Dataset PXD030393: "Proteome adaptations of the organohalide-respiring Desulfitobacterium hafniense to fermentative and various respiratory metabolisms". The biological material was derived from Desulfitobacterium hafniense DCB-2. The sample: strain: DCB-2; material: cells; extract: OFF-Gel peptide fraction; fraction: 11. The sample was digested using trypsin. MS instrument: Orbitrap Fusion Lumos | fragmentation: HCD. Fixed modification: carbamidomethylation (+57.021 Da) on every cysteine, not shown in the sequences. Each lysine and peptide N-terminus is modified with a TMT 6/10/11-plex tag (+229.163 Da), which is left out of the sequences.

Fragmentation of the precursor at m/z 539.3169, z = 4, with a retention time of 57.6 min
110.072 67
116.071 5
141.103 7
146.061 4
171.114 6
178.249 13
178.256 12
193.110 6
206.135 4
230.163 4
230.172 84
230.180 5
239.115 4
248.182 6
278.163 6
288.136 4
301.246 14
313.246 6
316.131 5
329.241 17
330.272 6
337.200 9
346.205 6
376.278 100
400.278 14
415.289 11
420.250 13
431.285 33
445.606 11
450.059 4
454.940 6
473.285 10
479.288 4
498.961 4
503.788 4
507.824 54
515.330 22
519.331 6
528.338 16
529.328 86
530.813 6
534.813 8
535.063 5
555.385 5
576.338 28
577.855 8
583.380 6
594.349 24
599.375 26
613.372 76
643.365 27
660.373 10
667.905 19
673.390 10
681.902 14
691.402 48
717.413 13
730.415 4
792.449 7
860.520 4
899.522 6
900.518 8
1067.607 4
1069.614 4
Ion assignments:
- y1, 376.278
- y2, 594.349
- y3, 691.402
- y3^2, 346.205
- y4, 792.449
- b1, 329.241
- b2, 400.278
- b3, 528.338
- b4, 643.365
- b6^2, 529.328
- b7^2, 577.855
- b8^2, 613.372
- b9^2, 681.902
- b9^3, 454.940
- y2-H2O, 576.338
- b9-NH3^2, 673.390
- a1, 301.246
- parent-H2O^4, 534.813
- parent-NH3^4, 535.063
- HT internal, 239.115
- PW(diox)-CO internal, 288.136
- PW(diox) internal, 316.131
- GK internal, 415.289
- GKPA internal, 583.380
- immonium H, 110.072
- whole tag, 230.172
Candidate peptides:
  VAQDGKPAHTPW(diox)K, 0.90
Formula: C89[13C]12H159N22[15N]3O26; Monoisotopic mass: 2153.2202 Da; Mass error: +8.5 ppm; Bonds covered: 11 of 12; Organism: Desulfitobacterium hafniense; Observed mass: 2153.238 Da; Order not shown by the fragments: G5-K6